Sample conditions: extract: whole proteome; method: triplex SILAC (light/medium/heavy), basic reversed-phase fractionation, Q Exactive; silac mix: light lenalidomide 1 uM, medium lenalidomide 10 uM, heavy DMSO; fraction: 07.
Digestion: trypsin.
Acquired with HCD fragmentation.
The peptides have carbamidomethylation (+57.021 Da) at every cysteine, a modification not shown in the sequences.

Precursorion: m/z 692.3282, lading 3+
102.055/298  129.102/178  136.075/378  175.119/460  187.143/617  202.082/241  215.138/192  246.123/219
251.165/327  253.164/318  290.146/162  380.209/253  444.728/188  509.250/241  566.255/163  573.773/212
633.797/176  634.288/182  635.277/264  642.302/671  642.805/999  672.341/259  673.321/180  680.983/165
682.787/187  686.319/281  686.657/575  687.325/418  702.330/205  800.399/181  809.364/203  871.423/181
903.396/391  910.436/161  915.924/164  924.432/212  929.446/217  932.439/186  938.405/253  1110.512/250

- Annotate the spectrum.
  175.119 y1 +R | 251.165 y4++ +VRA | 380.209 y6++ +EE | 444.728 y7++ +E | 509.250 y8++ +E | 573.773 y9++ +E | 702.330 y11++ +QE | 903.396 y14++ +SWE | 672.341 b5 | 800.399 b6 +Q | 929.446 b7 +E | 871.423 y7-NH3 | 253.164 b2-NH3 | 686.319 precursor-H2O+++ | 686.657 precursor-NH3+++ | 102.055 imm. E

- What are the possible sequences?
  LRSWEQEEEEEEVRAR, very strong

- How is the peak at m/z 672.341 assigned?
  The ion observed at m/z 672.341 is b5. It represents the first 5 residues (LRSWE), charge 1+.

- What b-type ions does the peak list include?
  b5, b6 and b7.

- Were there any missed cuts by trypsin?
  The sequence shows 2: after R2 and R14.